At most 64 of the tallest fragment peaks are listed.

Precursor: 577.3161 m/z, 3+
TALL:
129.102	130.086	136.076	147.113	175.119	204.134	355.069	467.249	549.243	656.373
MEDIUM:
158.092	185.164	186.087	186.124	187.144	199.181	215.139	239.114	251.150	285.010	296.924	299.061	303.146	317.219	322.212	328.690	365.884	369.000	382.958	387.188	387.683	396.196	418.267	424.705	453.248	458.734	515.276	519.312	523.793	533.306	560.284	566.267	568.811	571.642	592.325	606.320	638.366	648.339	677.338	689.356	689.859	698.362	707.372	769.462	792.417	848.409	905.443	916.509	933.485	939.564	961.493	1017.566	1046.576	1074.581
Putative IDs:
  YRNDKNGIIHTTIGK (confidence 99%)
Modified residues: none | Elemental formula: C75H124N24O23 | Calculated mass: 1728.9271 Da | Error: -0.4 ppm | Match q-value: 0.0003 | Neutral mass: 1728.926 Da
Interpreted peaks:
129.102	y1-H2O
204.134	y2
656.373	y6
147.113	y1
136.076	imm(Y)
549.243	b4
130.086	y1-NH3
519.312	y5
769.462	y7
677.338	b5
571.642	prec-NH3 3+
606.320	b10 2+
186.124	y2-H2O
328.690	y6 2+
848.409	b7
638.366	y6-H2O
387.683	b6-NH3 2+
317.219	y3
698.362	b12-H2O 2+
239.114	internal HT
396.196	b6 2+
961.493	b8
418.267	y4
251.150	y5-H2O 2+
792.417	b14 2+
387.188	b6-H2O 2+
424.705	b7 2+
707.372	b12 2+
453.248	internal IHTT
1074.581	b9
1046.576	a9
187.144	internal TI-CO
648.339	b11-NH3 2+
303.146	b2-NH3
215.139	internal TI
939.564	y9

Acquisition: Peptides were generated by digestion with trypsin. The method of fragmentation was HCD.